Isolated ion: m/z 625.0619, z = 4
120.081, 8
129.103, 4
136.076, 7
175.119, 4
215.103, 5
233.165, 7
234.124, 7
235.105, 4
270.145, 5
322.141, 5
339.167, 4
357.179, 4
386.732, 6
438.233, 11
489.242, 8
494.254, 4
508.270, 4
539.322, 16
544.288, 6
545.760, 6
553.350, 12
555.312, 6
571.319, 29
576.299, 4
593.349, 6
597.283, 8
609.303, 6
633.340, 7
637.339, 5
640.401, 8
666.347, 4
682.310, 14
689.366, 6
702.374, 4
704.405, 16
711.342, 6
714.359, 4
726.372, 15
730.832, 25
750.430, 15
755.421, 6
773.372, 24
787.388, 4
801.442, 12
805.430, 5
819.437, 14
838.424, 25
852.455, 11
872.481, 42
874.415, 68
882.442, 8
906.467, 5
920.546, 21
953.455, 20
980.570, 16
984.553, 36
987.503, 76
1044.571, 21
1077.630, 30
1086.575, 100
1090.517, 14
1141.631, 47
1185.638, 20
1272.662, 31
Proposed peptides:
1) KYSFTVPTLPSGEHDLQVYC(+57.02)R [0.90]
PTMs: carbamidomethylation on C20 | Elemental formula: C112H169N29O34S | Calculated monoisotopic mass: 2496.2107 Da | Mass error: +3.1 ppm | Intensity explained: 17% | Bonds covered: 9 of 20 | Source protein: SRS22F (BN1205_036270, B6KGD2) | Residues: 116-136 | Taxon: Toxoplasma gondii | Precursor neutral mass: 2496.218 Da
Peak annotations: 838.424 y6, 730.832 y12(2+), 953.455 y7, 726.372 b6, 682.310 y11(2+), 1090.517 y8, 120.081 F immonium, 597.283 y4, 136.076 Y immonium, 609.303 b5-H2O, 545.760 y8(2+), 805.430 b7-H2O, 906.467 b8-H2O, 787.388 y13(2+), 175.119 y1
Another precursor seems to contribute: VDLPATSVVITFHNEAR (3+, m/z 623.67): 215.103 b2, 489.242 y4, 773.372 y6, 874.415 y7, 987.503 y8, 1086.575 y9, 1185.638 y10

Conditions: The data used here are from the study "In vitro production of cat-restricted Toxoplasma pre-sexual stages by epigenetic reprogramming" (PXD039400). The study covers Homo sapiens and Toxoplasma gondii RH. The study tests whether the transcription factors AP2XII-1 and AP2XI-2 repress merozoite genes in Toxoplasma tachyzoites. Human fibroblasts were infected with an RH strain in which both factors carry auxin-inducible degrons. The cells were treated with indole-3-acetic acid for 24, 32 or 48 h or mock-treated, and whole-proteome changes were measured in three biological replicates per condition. Recorded for this sample: strain: RH AP2XII-1 mAID / AP2XI-2 mAID; material: infected human foreskin fibroblast cells; genotype: AP2XII-1 and AP2XI-2 conditional double knockdown (auxin-inducible degron); treatment: indole-3-acetic acid (AP2 depletion); time: 48 h; medium: DMEM with 10% fetal bovine serum. Enzymatic digestion was performed using trypsin. Note that the instrument was Q Exactive HF.